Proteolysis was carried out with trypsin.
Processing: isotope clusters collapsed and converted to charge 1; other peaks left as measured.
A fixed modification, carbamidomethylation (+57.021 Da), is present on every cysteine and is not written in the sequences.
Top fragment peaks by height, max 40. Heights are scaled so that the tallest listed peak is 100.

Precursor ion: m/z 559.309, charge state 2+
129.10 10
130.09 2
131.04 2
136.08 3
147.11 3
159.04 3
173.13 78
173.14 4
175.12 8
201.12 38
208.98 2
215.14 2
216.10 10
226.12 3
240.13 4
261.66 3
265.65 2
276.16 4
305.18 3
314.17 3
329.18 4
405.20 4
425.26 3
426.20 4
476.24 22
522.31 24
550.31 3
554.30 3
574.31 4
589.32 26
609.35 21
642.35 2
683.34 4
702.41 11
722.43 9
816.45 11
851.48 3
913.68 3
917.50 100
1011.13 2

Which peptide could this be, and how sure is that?
TVTNILAEEK
Est. probability: 99%
Close rivals: nothing close

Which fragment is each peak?
* 129.10 = y1-H2O
* 130.09 = y1-NH3
* 147.11 = y1
* 173.13 = a2
* 201.12 = b2
* 216.10 = TN internal
* 276.16 = y2
* 314.17 = LAE internal
* 329.18 = TNI internal
* 405.20 = y3
* 476.24 = y4
* 550.31 = precursor-H2O^2
* 589.32 = y5
* 702.41 = y6
* 816.45 = y7
* 917.50 = y8

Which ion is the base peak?
The signal at m/z 917.50 corresponds to y8, namely the last 8 residues (TNILAEEK), charge 1+.

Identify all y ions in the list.
y1, y2, y3, y4, y5, y6, y7 and y8.